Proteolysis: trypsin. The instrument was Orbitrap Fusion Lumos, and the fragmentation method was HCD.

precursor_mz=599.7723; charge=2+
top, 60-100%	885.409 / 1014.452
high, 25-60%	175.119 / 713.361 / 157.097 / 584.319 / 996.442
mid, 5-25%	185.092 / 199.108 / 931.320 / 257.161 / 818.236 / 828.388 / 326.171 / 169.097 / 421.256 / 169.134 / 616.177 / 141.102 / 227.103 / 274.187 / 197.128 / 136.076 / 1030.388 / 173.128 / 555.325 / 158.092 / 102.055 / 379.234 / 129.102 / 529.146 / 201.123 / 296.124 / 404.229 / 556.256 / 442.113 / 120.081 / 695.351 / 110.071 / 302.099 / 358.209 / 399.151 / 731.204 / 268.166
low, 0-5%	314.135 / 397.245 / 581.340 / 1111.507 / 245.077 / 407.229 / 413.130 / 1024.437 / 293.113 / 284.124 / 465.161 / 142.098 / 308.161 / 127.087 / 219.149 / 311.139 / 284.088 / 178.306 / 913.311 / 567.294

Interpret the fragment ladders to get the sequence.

The precursor m/z of 599.7723 at charge 2+ translates to a neutral mass of 1197.530 Da.

Stepping through the y ions from the C-terminus, beginning from water plus a proton (19.018):
y1 175.119: +156.101 = R
y2 274.187: +99.068 = V
y3 421.256: +147.069 = F
y4 584.319: +163.063 = Y
y5 713.361: +129.042 = E
y6 828.388: +115.027 = D
y7 885.409: +57.021 = G
y8 1014.452: +129.043 = E
y9 1111.507: +97.055 = P
Remaining mass between the last y ion and MH+: 87.03 = S

The b ions, taken from the N-terminus, build up from a proton (1.007):
b2 185.092: +184.085 = a gap that could be P + S
b3 314.135: +129.043 = E

Calculated mass 1197.530 Da; matched peptide SPEGDEYFVR.

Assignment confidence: 0.99
Ions assigned: immonium E = 102.055 | immonium F = 120.081 | immonium Y = 136.076 | a2 = 157.097 | y1-NH3 = 158.092 | y1 = 175.119 | b2 = 185.092 | internal-PE-CO = 199.108 | internal-PE = 227.103 | internal-DE = 245.077 | y2-NH3 = 257.161 | y2 = 274.187 | internal-EGD-H2O = 284.088 | internal-PEG = 284.124 | internal-EY = 293.113 | b3-H2O = 296.124 | internal-EGD = 302.099 | internal-YF = 311.139 | b3 = 314.135 | internal-PEGD = 399.151 | y3-NH3 = 404.229 | y3 = 421.256 | internal-GDEY = 465.161 | y9 2+ = 556.256 | y4-NH3 = 567.294 | y4 = 584.319 | y5-H2O = 695.351 | y5 = 713.361 | y6 = 828.388 | y7 = 885.409 | y8-H2O = 996.442 | y8 = 1014.452 | y9 = 1111.507